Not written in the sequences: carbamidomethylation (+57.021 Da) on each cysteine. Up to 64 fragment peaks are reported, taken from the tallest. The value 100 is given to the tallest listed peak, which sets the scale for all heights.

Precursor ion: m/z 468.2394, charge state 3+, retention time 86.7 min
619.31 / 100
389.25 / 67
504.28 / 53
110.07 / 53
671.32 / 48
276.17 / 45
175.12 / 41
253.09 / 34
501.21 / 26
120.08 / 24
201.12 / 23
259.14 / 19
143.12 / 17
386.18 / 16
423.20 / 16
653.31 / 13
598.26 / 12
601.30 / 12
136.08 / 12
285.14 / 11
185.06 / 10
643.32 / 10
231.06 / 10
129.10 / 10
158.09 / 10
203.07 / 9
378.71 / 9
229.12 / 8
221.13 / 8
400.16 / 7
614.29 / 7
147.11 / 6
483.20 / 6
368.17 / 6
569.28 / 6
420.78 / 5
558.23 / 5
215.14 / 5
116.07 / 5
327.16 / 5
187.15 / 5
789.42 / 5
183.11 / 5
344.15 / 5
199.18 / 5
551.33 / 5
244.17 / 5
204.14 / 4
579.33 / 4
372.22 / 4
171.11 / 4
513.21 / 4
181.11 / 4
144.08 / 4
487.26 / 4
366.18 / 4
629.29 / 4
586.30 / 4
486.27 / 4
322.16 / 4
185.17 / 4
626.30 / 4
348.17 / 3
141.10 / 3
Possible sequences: {"TFHDLGIDDLTR": 0.99}
PTMs: none; Molecular formula: C61H95N17O21; Calculated mass: 1401.6888 Da; Precursor mass error: +5.4 ppm; Bonds covered: 9 of 11; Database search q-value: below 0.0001; Protein: NAD-dependent epimerase/dehydratase domain-containing protein (CAALFM_C301610WA, A0A1D8PJA6); Organism: Candida albicans; Precursor neutral mass: 1401.696 Da; Residues the ladder does not order: T1-H3
Labelled peaks: 175.12 y1; 276.17 y2; 389.25 y3; 504.28 y4; 619.31 y5; 789.42 y7; 386.18 b3; 501.21 b4; 614.29 b5; 671.32 b6; 158.09 y1-NH3; 259.14 y2-NH3; 372.22 y3-NH3; 486.27 y4-H2O; 487.26 y4-NH3; 601.30 y5-H2O; 368.17 b3-H2O; 483.20 b4-H2O; 653.31 b6-H2O; 327.16 b6-H2O++; 221.13 a2; 586.30 a5; 643.32 a6; 143.12 internal-LG-CO; 171.11 internal-LG; 187.15 internal-LT-CO; 201.12 internal-DL-CO; 203.07 internal-DD-CO; 215.14 internal-LT; 229.12 internal-DL; 231.06 internal-DD; 253.09 internal-HD; 285.14 internal-FH; 344.15 internal-IDD; 366.18 internal-HDL; 400.16 internal-FHD; 423.20 internal-HDLG; 110.07 immonium H; 120.08 immonium F

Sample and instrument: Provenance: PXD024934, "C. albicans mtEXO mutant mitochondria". Material from Candida albicans was analysed. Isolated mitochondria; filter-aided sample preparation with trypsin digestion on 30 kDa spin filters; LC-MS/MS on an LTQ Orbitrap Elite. Recorded for this sample: material: isolated mitochondria; extract: FASP trypsin digest. The enzyme used for digestion was trypsin. Which instrument and fragmentation? LTQ Orbitrap Elite and HCD.